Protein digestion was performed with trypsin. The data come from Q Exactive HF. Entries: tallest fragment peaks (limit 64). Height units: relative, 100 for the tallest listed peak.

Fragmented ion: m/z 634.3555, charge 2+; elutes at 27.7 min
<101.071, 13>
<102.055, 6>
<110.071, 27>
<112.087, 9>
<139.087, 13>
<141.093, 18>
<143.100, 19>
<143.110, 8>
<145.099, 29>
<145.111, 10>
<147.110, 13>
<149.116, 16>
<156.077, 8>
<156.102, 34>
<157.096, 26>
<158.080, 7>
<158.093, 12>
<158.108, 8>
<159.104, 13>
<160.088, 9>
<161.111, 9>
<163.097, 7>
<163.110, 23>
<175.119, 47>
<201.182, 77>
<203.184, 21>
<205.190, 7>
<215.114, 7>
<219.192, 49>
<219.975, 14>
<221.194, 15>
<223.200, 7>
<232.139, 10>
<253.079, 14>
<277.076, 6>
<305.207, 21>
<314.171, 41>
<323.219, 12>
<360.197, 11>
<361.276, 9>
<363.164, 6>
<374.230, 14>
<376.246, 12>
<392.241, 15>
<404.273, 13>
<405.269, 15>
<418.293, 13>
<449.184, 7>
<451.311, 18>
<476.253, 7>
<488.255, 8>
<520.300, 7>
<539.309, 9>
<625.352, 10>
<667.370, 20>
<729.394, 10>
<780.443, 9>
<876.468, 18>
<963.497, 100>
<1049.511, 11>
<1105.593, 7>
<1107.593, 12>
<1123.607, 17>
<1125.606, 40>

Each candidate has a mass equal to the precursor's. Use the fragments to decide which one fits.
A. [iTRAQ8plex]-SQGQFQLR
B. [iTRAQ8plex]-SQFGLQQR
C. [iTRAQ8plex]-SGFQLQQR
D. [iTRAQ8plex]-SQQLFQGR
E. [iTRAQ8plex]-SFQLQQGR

[iTRAQ8plex]-SFQLQQGR, listed as E. Count the b and y ions that match: 4 for A, 5 for B, 3 for C, 6 for D and 10 for E.

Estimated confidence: 99%
Assigned peaks:
m/z 101.07: immonium Q
m/z 112.09: immonium R-NH3
m/z 158.09: y(1)-NH3
m/z 175.12: y(1)
m/z 215.11: y(2)-NH3
m/z 232.14: y(2)
m/z 360.20: y(3)
m/z 392.24: b(1)
m/z 488.26: y(4)
m/z 539.31: b(2)
m/z 625.35: precursor-H2O(2+)
m/z 667.37: b(3)
m/z 729.39: y(6)
m/z 780.44: b(4)
m/z 876.47: y(7)